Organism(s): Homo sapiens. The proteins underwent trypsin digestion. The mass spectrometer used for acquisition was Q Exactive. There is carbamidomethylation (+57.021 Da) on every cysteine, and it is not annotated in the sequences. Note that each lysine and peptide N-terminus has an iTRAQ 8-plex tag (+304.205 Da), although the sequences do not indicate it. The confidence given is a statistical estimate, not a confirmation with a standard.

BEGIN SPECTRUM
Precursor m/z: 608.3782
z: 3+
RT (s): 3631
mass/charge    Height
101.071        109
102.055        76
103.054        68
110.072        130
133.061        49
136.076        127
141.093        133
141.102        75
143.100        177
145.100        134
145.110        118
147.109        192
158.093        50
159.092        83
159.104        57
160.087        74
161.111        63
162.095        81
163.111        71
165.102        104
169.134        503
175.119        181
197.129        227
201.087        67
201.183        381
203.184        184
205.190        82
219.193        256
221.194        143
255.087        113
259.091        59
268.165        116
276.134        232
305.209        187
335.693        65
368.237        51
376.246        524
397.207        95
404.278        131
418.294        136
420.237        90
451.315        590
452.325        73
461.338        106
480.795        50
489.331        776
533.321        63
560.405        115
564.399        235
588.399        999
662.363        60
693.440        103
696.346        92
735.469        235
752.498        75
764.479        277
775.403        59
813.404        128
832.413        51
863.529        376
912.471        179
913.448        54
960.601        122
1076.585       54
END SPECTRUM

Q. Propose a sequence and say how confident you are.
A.
  ALVFQPVAELK	firm, 99%

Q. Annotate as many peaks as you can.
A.
mz,ion
451.315,y1 +K
564.399,y2 +L
693.440,y3 +E
764.479,y4 +A
960.601,y6 +PV
376.246,b1 +A
489.331,b2 +L
588.399,b3 +V
735.469,b4 +F
863.529,b5 +Q
461.338,a2
560.405,a3
169.134,internal-PV-CO
197.129,internal-PV
201.087,internal-AE
268.165,internal-PVA
276.134,internal-FQ
397.207,internal-PVAE
101.071,Q immonium
102.055,E immonium
305.209,intact tag

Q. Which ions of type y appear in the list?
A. y1, y2, y3, y4 and y6.

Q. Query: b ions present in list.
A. b1, b2, b3, b4 and b5.

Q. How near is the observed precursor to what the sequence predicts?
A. Theory gives m/z 608.3799; the error is then -2.7 ppm.